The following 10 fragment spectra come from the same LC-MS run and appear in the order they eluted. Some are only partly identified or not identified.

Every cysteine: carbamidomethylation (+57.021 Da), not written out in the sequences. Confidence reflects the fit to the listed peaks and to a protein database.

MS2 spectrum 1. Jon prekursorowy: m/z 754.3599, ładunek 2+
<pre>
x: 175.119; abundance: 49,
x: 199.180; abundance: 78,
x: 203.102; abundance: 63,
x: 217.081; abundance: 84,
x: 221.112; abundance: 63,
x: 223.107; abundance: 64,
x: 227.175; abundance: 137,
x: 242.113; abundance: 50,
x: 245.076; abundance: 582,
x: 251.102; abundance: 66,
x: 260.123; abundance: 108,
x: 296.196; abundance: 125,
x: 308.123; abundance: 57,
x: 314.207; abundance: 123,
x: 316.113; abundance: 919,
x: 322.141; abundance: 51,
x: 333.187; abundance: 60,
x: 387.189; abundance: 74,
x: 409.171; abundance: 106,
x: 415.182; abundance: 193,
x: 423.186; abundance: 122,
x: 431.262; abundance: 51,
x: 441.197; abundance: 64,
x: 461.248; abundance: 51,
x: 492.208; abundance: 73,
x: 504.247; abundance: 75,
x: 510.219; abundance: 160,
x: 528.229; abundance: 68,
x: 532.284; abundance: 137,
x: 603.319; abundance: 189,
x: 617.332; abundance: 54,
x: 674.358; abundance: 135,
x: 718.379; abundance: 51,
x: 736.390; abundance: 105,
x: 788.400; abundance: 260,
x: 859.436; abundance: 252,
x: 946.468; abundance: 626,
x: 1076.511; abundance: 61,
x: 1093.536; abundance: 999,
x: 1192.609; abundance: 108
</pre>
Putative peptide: DEAVFSANAAAQASR - favoured, 75%; or none of these - outside chance, 25%
Peak annotations: 175.119: y1+ | 217.081: a2+ | 245.076: b2+ | 316.113: b3+ | 333.187: y3+ | 387.189: a4+ | 415.182: b4+ | 461.248: y4+ | 532.284: y5+ | 603.319: y6+ | 674.358: y7+ | 788.400: y8+ | 859.436: y9+ | 946.468: y10+ | 1076.511: y11-NH3+ | 1093.536: y11+ | 1192.609: y12+

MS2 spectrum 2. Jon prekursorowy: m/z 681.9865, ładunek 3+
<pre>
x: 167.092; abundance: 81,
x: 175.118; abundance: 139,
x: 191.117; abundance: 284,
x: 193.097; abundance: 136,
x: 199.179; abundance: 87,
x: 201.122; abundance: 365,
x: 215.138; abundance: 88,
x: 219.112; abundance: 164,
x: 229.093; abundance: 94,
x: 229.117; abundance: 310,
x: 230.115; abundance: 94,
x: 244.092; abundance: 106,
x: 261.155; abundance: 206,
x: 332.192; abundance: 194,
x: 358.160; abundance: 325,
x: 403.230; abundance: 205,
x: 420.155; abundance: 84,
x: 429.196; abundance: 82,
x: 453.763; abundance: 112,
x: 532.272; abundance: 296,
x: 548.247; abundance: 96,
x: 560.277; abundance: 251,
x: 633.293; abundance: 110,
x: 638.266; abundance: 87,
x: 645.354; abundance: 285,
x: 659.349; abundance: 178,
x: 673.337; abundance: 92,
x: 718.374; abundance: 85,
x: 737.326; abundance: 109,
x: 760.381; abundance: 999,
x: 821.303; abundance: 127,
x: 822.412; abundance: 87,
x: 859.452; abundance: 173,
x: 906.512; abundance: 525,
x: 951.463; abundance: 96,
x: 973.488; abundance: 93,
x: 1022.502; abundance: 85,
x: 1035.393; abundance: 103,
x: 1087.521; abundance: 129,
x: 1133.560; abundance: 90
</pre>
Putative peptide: unknown

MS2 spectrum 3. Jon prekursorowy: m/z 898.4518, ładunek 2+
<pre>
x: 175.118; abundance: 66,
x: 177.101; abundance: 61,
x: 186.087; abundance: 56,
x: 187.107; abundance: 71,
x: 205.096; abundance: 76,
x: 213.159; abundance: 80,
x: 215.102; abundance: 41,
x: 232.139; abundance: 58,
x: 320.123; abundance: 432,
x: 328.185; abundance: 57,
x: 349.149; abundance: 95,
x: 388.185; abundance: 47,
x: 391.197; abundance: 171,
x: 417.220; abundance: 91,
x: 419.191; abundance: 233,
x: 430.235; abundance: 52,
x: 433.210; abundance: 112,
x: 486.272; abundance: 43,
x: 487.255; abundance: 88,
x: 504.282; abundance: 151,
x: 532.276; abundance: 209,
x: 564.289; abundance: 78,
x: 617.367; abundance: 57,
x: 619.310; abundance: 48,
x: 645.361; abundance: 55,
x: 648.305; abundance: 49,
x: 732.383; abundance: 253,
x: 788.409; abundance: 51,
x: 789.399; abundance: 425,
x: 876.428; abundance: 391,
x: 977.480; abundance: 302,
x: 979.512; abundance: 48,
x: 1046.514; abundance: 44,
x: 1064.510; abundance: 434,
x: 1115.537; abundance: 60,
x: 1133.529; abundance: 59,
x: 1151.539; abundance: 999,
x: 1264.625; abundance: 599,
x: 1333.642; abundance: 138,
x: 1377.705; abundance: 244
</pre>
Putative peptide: GFDVLLSSTSGPAFNAGR - secure, 99%
Peak annotations: 175.118: y1+ | 177.101: a2+ | 186.087: internal NA | 187.107: internal DV-CO | 205.096: b2+ | 213.159: internal VL | 215.102: internal DV | 232.139: y2+ | 320.123: b3+ | 328.185: internal DVL | 391.197: a4+ | 417.220: y4+ | 419.191: b4+ | 504.282: a5+ | 532.276: b5+ | 564.289: y5+ | 617.367: a6+ | 645.361: b6+ | 732.383: b7+ | 789.399: y8+ | 876.428: y9+ | 977.480: y10+ | 1046.514: b11-H2O+ | 1133.529: y12-H2O+ | 1151.539: y12+ | 1264.625: y13+ | 1377.705: y14+

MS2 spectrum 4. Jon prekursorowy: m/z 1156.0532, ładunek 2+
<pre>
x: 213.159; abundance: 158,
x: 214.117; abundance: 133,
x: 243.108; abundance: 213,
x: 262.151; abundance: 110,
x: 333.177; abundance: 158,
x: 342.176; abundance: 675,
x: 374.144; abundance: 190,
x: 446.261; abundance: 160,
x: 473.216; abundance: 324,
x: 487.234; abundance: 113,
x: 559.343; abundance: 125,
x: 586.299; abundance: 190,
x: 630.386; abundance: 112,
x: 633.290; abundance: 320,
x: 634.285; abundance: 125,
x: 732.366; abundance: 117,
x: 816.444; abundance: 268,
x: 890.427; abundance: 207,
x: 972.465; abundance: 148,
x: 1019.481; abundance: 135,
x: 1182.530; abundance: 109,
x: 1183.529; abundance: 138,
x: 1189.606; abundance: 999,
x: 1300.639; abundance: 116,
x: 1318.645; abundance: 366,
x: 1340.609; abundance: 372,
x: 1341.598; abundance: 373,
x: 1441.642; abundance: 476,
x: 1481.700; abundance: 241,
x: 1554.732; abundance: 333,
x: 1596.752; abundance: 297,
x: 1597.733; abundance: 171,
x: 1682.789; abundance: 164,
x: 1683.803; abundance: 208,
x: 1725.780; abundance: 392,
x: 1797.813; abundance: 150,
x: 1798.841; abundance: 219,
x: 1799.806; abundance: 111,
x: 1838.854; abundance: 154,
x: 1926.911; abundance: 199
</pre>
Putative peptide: VNQMIEDYEPFEGEALLDAK - probable, 90%
Peak annotations: 214.117: b2+ | 243.108: internal NQ | 333.177: y3+ | 342.176: b3+ | 446.261: y4+ | 473.216: b4+ | 487.234: internal NQMI | 559.343: y5+ | 586.299: b5+ | 630.386: y6+ | 816.444: y8+ | 1189.606: y11+ | 1300.639: y12-H2O+ | 1318.645: y12+ | 1481.700: y13+ | 1596.752: y14+ | 1725.780: y15+ | 1838.854: y16+

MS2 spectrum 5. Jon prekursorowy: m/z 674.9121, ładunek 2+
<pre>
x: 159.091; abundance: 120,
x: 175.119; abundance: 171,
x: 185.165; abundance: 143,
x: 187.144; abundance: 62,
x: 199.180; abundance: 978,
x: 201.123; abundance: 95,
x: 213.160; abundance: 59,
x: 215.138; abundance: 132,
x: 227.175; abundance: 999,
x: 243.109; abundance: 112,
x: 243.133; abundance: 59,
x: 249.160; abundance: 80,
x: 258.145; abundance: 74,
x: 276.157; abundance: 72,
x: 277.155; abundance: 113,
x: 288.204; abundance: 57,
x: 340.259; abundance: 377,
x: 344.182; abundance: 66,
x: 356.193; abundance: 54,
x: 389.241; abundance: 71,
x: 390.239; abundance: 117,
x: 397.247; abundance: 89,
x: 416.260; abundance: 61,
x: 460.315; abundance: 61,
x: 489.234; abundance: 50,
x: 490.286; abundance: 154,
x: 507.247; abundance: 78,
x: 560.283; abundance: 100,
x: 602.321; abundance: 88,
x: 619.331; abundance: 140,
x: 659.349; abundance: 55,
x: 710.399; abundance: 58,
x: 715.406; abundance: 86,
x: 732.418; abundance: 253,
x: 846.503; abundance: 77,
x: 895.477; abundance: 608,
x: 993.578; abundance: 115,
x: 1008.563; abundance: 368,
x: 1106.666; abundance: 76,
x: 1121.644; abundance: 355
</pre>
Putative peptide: LLLLYLETIEK with an M+1 precursor - secure, 99%
Peak annotations: 187.144: internal TI-CO | 199.180: a2+ | 215.138: internal TI | 227.175: b2+ | 243.133: internal LE | 249.160: internal LY-CO | 258.145: y2-H2O+ | 276.157: y2+ | 277.155: internal LY | 340.259: b3+ | 344.182: internal LET | 389.241: y3+ | 390.239: internal LLY | 490.286: y4+ | 507.247: internal YLET | 619.331: y5+ | 732.418: y6+ | 895.477: y7+ | 1008.563: y8+ | 1121.644: y9+

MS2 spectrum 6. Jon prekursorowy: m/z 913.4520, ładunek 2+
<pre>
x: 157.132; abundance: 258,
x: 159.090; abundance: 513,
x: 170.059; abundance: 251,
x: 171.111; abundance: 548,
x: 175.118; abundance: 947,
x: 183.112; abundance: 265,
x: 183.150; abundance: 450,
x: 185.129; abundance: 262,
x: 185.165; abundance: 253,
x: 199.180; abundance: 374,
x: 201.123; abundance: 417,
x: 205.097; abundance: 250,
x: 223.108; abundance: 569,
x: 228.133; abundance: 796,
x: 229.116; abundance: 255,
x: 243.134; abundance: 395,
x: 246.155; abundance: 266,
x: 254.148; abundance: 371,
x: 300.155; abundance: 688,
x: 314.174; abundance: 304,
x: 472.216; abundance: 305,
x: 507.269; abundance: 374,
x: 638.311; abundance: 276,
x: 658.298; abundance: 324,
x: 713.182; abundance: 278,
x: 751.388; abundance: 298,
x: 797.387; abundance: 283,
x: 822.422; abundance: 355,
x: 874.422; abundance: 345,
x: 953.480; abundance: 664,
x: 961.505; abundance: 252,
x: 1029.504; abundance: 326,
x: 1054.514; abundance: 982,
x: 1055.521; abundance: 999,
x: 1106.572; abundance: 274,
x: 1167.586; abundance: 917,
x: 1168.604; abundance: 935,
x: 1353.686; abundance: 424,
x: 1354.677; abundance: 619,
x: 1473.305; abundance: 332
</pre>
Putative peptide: LNDQWLTMALMGGFAR with an M+2 precursor - secure, 98%
Peak annotations: 157.132: internal AL-CO | 159.090: immonium W | 175.118: y1+ | 185.129: internal AL | 205.097: internal GF | 228.133: b2+ | 246.155: y2+ | 507.269: y5+ | 638.311: y6+ | 751.388: y7+ | 822.422: y8+ | 953.480: y9+ | 1054.514: y10+ | 1055.521: y10+ iso1 | 1167.586: y11+ | 1168.604: b10-H2O+ | 1353.686: y12+

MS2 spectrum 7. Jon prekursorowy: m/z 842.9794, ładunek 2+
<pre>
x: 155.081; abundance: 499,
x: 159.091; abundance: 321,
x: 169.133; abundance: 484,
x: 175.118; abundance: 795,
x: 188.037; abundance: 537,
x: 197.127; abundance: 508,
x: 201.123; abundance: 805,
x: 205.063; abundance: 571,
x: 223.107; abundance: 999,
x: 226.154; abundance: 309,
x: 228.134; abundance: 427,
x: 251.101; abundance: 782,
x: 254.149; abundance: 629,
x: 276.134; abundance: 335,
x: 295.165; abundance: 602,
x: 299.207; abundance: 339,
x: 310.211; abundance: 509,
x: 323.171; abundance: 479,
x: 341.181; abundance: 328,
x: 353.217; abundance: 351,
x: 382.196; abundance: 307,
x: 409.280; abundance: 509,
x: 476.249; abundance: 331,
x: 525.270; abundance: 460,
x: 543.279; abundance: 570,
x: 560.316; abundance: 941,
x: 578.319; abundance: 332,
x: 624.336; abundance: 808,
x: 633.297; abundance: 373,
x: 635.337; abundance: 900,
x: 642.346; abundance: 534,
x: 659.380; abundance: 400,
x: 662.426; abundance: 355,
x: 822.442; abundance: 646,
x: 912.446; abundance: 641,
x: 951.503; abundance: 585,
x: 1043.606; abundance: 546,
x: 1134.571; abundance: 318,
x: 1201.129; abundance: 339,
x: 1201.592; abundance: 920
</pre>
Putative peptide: GLGVDTVPVLVGPVSYL - probable, 90%
Peak annotations: 228.134: b3+ | 254.149: internal VGP | 295.165: y2+ | 310.211: internal PVL | 341.181: internal GPVS | 353.217: internal VGPV | 382.196: y3+ | 409.280: internal VPVL | 525.270: b6-H2O+ | 543.279: b6+ | 560.316: y5-H2O+ | 578.319: y5+ | 624.336: b7-H2O+ | 635.337: y6+ | 642.346: b7+ | 1043.606: y10+

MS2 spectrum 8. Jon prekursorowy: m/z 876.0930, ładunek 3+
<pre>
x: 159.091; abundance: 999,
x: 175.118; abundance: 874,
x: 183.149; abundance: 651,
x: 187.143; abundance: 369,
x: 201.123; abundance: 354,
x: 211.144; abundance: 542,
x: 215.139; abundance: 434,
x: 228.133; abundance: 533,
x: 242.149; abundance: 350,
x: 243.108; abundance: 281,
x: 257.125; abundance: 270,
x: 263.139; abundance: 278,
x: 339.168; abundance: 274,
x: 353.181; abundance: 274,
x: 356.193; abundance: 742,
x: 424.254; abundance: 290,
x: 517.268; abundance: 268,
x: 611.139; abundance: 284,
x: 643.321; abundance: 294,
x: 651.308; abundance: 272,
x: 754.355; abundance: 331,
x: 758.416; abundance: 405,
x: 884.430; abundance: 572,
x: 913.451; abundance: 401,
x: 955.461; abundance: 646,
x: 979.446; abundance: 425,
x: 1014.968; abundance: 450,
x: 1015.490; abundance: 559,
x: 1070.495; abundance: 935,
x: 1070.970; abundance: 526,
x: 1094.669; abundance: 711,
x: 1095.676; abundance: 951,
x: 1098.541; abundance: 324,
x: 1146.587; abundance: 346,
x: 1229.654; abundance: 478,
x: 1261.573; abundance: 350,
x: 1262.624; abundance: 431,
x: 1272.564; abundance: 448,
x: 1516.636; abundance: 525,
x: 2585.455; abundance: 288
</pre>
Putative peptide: LNQLQAGLSALEDAMDAGFDDFKR with an M+1 precursor - probable, 90%
Peak annotations: 175.118: y1+ | 228.133: b2+ | 242.149: internal AGL | 257.125: internal QAG | 339.168: b3-NH3+ | 356.193: b3+ | 884.430: y7+ | 955.461: y8+ | 979.446: y18++ | 1014.968: y19++ | 1070.495: y9+ | 1272.564: y11+ | 1516.636: y13+

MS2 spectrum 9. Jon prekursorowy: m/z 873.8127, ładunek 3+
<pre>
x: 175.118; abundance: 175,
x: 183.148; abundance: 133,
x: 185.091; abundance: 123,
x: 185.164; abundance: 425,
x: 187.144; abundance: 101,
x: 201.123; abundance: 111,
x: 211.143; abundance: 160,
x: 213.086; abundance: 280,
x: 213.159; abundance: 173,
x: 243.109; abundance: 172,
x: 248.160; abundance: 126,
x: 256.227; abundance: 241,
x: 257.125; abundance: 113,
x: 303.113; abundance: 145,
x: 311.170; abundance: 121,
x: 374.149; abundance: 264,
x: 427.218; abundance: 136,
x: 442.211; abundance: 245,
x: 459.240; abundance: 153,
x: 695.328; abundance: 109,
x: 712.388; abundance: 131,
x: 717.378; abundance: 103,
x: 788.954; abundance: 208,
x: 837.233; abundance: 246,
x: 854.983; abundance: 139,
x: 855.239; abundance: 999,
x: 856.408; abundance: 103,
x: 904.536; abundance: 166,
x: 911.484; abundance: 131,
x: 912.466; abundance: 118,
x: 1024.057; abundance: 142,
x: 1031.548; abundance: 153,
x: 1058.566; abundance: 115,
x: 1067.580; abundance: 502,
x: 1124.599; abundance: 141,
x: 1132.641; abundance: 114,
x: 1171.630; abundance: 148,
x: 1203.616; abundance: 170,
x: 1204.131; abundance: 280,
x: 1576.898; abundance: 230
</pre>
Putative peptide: VIPDFPKPGIM(ox)FQDITTLLLDTK with an M+1 precursor - favoured, 70%; or VIPDFPKP(ox)GIMFQDITTLLLDTK with an M+1 precursor - outside chance, 15%
The site of the modification is ambiguous.
Peak annotations for the first candidate: 185.164: a2+ | 213.159: b2+ | 248.160: y2+ | 459.240: y4-NH3+ | 904.536: y8+ | 911.484: y16++ | 1024.057: y18++ | 1132.641: y10+

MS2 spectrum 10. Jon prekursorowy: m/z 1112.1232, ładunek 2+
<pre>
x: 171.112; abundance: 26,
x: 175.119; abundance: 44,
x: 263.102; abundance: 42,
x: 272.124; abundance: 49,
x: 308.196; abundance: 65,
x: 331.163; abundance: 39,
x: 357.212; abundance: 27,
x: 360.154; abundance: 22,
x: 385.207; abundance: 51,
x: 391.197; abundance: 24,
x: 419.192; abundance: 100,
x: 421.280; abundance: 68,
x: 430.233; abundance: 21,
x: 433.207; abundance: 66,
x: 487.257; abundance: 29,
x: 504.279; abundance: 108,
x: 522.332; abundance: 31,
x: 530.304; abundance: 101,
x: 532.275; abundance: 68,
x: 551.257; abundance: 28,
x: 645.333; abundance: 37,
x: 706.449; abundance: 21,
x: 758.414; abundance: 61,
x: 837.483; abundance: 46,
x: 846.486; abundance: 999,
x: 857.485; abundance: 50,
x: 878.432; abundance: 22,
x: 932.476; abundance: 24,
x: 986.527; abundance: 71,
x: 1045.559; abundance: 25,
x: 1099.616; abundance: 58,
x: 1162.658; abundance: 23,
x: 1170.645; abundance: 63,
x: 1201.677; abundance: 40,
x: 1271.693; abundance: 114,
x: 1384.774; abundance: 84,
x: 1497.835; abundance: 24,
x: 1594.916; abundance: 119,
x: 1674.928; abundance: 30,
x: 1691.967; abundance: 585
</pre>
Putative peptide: FDVGLPPILTALEVLDNQIR - favoured, 75%; or none of these - outside chance, 25%
Peak annotations: 171.112: internal GL | 175.119: y1+ | 263.102: b2+ | 272.124: internal DVG | 308.196: internal LPP | 385.207: internal DVGL | 391.197: a4+ | 419.192: b4+ | 421.280: internal LPPI | 504.279: a5+ | 522.332: internal PPILT | 530.304: y4+ | 532.275: b5+ | 645.333: y5+ | 758.414: y6+ | 837.483: y15-H2O++ | 846.486: y15++ | 857.485: y7+ | 986.527: y8+ | 1099.616: y9+ | 1170.645: y10+ | 1271.693: y11+ | 1384.774: y12+ | 1594.916: y14+ | 1674.928: y15-NH3+ | 1691.967: y15+

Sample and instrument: The origin of the sample is Nicotiana benthamiana. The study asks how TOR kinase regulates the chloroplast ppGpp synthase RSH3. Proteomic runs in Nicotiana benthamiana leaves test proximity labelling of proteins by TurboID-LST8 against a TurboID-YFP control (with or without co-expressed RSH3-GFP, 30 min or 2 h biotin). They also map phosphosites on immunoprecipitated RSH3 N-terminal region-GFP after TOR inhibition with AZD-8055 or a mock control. Sample details: material: leaf; treatment: biotin labelling; time: 30 min; extract: streptavidin enrichment of biotinylated proteins. Protease for the digest: trypsin. For these measurements the instrument was Q Exactive and fragmentation was done by HCD.